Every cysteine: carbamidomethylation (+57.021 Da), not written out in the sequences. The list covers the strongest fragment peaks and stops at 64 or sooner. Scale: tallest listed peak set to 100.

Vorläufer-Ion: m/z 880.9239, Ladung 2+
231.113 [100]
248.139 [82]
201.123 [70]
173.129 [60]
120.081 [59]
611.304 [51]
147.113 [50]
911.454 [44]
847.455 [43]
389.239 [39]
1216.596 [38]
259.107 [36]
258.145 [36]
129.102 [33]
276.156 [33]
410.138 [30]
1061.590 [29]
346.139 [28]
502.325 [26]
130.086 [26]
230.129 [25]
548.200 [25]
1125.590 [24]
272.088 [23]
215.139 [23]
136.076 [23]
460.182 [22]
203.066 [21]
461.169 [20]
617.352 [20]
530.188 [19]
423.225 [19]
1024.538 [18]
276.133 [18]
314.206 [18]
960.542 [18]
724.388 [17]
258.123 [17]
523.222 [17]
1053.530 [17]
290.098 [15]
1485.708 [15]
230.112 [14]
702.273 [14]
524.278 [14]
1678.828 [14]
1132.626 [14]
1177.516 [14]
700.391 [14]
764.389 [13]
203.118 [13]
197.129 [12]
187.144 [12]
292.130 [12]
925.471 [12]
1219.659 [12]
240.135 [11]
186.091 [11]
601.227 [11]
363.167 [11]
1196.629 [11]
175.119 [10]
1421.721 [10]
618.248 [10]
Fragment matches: 147.113 -> y1; 276.156 -> y2; 389.239 -> y3; 502.325 -> y4; 617.352 -> y5; 764.389 -> y6; 911.454 -> y7; 1024.538 -> y8; 1125.590 -> y9; 1196.629 -> y10; 276.133 -> b2; 363.167 -> b3; 1485.708 -> b13; 129.102 -> y1-H2O; 130.086 -> y1-NH3; 258.145 -> y2-H2O; 700.391 -> y6-CH4SO; 847.455 -> y7-CH4SO; 960.542 -> y8-CH4SO; 1061.590 -> y9-CH4SO; 1132.626 -> y10-CH4SO; 1219.659 -> y11-CH4SO; 1421.721 -> y13-CH4SO; 258.123 -> b2-H2O; 259.107 -> b2-NH3; 346.139 -> b3-NH3; 460.182 -> b4-H2O; 461.169 -> b4-NH3; 548.200 -> b5-NH3; 618.248 -> b6-H2O; 248.139 -> a2; 187.144 -> int. TI-CO; 197.129 -> int. TI-H2O; 203.066 -> int. SD; 215.139 -> int. TI; 272.088 -> int. SDS-H2O; 290.098 -> int. SDS; 410.138 -> int. FM[Oxidation]D; 523.222 -> int. IFM[Oxidation]D; 120.081 -> Imm-F
Rank 1: QFSDSATIFM[Oxidation]DILEK
Confidence: very high
Also possible: n/a
Modifications: oxidation on M10 | Theoretical neutral mass: 1759.8339 Da | Mass error: -0.3 ppm | Explained intensity: 62% | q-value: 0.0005 | Measured neutral mass: 1759.833 Da | Stretches of unproven order: Q1-F2, D4-S5

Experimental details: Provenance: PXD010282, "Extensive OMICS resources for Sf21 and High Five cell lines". The study's record names Spodoptera frugiperda and Trichoplusia ni. Conditions of this sample: strain: Sf21; material: cells; extract: tryptic peptides, high pH reversed-phase prefractionated; method: MaxQuant Andromeda peak list, HCD FTMS. The proteins underwent trypsin digestion. Multiply charged fragments may be listed at their singly charged m/z, since the data were charge-deconvoluted.